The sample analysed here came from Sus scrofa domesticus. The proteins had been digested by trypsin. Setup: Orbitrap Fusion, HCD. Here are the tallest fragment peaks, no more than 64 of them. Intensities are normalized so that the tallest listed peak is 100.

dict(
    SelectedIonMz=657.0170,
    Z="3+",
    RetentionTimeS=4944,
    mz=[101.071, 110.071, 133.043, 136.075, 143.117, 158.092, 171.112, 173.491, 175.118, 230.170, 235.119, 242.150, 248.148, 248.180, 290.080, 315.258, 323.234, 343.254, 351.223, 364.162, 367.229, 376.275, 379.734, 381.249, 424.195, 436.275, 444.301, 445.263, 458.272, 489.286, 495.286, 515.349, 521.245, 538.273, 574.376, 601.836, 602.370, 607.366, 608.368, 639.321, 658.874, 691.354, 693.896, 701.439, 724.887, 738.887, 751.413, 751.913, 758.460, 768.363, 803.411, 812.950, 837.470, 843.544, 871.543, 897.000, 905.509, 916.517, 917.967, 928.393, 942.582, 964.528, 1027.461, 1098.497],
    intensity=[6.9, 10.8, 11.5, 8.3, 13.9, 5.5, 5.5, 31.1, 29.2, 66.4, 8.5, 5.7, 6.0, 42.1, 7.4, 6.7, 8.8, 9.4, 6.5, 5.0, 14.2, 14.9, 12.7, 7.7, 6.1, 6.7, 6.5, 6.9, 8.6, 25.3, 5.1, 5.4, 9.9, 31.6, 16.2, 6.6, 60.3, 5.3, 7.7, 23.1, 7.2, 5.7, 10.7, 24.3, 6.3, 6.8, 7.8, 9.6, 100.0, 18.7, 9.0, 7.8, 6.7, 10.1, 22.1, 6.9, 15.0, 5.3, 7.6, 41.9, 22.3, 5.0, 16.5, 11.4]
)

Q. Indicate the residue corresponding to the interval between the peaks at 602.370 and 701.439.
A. The spacing comes out at 99.069. That corresponds to valine (V), residue mass 99.068.

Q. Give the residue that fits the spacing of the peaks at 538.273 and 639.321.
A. Spacing 101.048 -> threonine (T), residue mass 101.048.

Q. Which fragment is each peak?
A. 175.118 (y1 +R); 538.273 (y4 +PHE); 639.321 (y5 +T); 768.363 (y6 +E); 928.393 (y7 +C[Carbamidomethyl]); 1027.461 (y8 +V); 1098.497 (y9 +A); 489.286 (b3 +[TMT6plex]-TTG); 602.370 (b4 +L); 701.439 (b5 +V); 758.460 (b6 +G); 871.543 (b7 +L); 942.582 (b8 +A); 158.092 (y1-NH3); 424.195 (y3-NH3); 521.245 (y4-NH3); 574.376 (a4); 843.544 (a7); 143.117 (internal GL-CO); 171.112 (internal GL); 235.119 (internal PH); 242.150 (internal GLA); 290.080 (internal C[Carbamidomethyl]E); 364.162 (internal PHE); 110.071 (H immonium); 133.043 (C(cam) immonium); 230.170 (tag ion)

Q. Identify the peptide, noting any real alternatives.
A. [TMT6plex]-TTGLVGLAVC[Carbamidomethyl]ETPHER
Conf.: 99%

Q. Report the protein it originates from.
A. NADH dehydrogenase [ubiquinone] 1 alpha subcomplex subunit 5 (A0A8D0XSP9), residues 11 to 26; it is shared, with other genes numbering 1.

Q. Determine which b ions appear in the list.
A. b3, b4, b5, b6, b7 and b8.

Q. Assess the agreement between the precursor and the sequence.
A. Theoretical m/z 657.0173; mass error -0.5 ppm.

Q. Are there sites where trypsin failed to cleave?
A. None present.